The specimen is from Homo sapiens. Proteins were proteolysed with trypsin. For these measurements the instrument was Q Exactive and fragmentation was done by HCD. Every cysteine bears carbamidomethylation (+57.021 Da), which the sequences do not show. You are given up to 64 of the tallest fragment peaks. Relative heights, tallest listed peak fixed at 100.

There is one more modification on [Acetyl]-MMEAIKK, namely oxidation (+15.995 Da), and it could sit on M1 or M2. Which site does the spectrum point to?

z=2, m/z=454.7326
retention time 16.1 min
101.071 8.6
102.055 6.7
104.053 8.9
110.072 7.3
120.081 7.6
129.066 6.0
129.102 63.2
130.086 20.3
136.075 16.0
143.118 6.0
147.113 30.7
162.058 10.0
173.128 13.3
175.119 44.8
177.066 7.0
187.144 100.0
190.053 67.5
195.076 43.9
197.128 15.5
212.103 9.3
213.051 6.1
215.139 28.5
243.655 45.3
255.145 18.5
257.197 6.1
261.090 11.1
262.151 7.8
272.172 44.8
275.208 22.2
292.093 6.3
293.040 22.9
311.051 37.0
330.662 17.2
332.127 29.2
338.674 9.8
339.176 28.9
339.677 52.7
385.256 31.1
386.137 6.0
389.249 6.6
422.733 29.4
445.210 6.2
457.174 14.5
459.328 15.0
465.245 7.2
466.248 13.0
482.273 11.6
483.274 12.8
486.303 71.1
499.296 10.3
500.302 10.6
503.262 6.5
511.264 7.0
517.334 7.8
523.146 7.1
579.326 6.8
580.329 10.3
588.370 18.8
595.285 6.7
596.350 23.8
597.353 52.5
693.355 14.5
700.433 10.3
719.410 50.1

The answer is M1, corresponding to [Acetyl]-M[Oxidation]MEAIKK. Modification at M1 explains b1 at 190.053 and y6 at 719.410; modification at M2 does not.

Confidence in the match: near certain, 99%
Fragment assignments: 102.055 is imm(E), 104.053 is imm(M), 129.102 is y1-H2O, 130.086 is y1-NH3, 147.113 is y1, 162.058 is a1, 190.053 is b1, 257.197 is y2-H2O, 275.208 is y2, 386.137 is b3-CH4SO, 422.733 is p-CH4SO²⁺, 457.174 is b4-CH4SO, 459.328 is y4, 588.370 is y5, 719.410 is y6